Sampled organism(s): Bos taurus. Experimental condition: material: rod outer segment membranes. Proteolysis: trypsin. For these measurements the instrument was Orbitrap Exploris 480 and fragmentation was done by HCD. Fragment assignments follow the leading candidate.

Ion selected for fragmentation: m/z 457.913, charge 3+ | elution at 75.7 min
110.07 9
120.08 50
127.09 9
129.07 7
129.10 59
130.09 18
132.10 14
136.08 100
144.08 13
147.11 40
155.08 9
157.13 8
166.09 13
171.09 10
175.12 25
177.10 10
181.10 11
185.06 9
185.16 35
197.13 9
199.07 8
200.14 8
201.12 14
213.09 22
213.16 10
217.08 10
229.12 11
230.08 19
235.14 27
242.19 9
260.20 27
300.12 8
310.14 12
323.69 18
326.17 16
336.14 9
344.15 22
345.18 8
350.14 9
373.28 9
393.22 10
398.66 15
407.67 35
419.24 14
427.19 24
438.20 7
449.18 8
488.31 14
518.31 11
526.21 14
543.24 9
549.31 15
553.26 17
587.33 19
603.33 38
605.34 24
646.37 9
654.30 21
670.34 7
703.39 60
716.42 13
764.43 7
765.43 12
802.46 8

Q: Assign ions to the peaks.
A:
ion	m/z
y1 +R	175.12
y3 +AF	393.22
y4 +C[+57.0215]	553.26
y5 +T	654.30
b3 +RVY	419.24
b4 +V	518.31
b5 +S	605.34
b2-17^2+	120.08
b5-18	587.33
imm. Y	136.08

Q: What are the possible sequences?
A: RVYVSLTC[+57.0215]AFR, firm, 99%

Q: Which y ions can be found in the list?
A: y1, y3, y4 and y5.

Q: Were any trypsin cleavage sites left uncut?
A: Uncut after R1; total 1.

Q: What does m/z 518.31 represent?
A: m/z 518.31 corresponds to b4, i.e. the first 4 residues (RVYV), charge 1+.